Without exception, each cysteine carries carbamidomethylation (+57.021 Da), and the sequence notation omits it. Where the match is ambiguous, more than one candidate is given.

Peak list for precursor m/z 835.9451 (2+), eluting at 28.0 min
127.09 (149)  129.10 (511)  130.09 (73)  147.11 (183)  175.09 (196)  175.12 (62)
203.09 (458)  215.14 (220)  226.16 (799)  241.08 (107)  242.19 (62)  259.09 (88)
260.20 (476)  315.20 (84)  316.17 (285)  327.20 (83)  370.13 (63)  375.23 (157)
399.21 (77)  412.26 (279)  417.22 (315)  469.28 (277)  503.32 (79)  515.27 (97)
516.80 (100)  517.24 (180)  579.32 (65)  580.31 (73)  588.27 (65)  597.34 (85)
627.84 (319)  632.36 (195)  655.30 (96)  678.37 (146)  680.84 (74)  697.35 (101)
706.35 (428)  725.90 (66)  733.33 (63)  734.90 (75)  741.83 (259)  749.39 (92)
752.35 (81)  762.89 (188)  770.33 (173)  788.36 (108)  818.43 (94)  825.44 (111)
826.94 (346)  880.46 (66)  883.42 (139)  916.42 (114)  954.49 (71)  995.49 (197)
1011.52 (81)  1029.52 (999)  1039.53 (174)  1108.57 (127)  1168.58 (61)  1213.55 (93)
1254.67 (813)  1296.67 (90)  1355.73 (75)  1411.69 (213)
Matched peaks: y1+ +K (147.11), y2+ +I (260.20), y3+ +D (375.23), y4+ +K (503.32), y5+ +E (632.36), y10+ (1029.52), y10++ (515.27), y11++ +K (579.32), y12+ +P (1254.67), y12++ (627.84), y13+ +T (1355.73), y13++ (678.37), y14++ +L (734.90), b2+ +AM (203.09), b3+ +L (316.17), b4+ +T (417.22), b11+ (1039.53), b12+ +E (1168.58), b13+ +K (1296.67), b14+ +D (1411.69), b14++ (706.35), b15++ +I (762.89), y1-H2O+ (129.10), y1-NH3+ (130.09), y2-H2O+ (242.19), y10-H2O+ (1011.52), y14-H2O++ (725.90), b4-H2O+ (399.21), b14-H2O++ (697.35), a2+ (175.09), precursor-H2O++ (826.94), internal LT (215.14), internal PK (226.16), internal TPK (327.20)
ID: AMLTPKPAGGDEKDIK
Match confidence: near certain, 99%
PTMs: none; Monoisotopic mass: 1669.8709 Da; Bonds covered: 10 of 15; Neutral mass: 1669.876 Da; Residues the ladder does not order: A1-M2, P7-D11

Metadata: Species of origin: Homo sapiens. The sample: treatment: SP1 motif DNA; method: label-free; digestion: trypsin and LysC. The digesting enzyme was trypsin. Fragmented by HCD.